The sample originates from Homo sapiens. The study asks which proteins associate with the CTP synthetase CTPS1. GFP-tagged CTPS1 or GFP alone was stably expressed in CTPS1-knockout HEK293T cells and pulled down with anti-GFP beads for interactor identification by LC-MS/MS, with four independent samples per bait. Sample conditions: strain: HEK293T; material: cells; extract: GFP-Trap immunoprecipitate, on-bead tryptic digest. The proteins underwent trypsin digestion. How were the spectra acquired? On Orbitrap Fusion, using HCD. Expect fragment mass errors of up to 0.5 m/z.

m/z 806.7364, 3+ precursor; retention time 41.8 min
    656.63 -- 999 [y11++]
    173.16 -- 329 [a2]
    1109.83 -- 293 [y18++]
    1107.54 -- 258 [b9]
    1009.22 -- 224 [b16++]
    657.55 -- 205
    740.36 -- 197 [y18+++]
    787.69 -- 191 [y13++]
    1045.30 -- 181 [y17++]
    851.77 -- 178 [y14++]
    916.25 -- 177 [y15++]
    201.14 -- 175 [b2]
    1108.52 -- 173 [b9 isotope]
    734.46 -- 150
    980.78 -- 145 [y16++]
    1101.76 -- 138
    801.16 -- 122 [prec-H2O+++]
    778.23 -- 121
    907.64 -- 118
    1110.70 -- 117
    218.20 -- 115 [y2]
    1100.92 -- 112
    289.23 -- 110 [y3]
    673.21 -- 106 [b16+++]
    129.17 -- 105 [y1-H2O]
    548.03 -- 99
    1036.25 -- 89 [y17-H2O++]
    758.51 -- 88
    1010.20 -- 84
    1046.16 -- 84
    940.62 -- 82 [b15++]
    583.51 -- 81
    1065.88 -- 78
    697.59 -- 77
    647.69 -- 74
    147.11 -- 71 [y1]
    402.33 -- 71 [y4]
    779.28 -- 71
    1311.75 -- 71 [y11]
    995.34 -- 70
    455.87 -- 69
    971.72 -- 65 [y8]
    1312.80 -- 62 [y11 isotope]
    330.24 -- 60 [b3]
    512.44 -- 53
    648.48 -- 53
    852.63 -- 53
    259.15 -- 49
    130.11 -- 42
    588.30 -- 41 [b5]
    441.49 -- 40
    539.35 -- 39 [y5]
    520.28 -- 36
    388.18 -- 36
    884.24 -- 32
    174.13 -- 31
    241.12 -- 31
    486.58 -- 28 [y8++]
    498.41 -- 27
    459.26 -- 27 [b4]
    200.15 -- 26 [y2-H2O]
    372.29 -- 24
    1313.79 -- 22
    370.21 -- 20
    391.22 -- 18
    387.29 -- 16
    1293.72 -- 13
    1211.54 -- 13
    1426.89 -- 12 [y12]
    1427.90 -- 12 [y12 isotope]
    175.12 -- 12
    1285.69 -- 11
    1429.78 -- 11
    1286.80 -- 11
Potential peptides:
1. SLEEEEKFDPNERYLHLAAK [99%]
Calculated mass: 2417.1863 Da; Explained intensity: 66%; Bond coverage: 14 of 19; From protein: ATP-dependent RNA helicase DHX29 (DHX29, Q7Z478); Position in protein: 251-270; Organism: Homo sapiens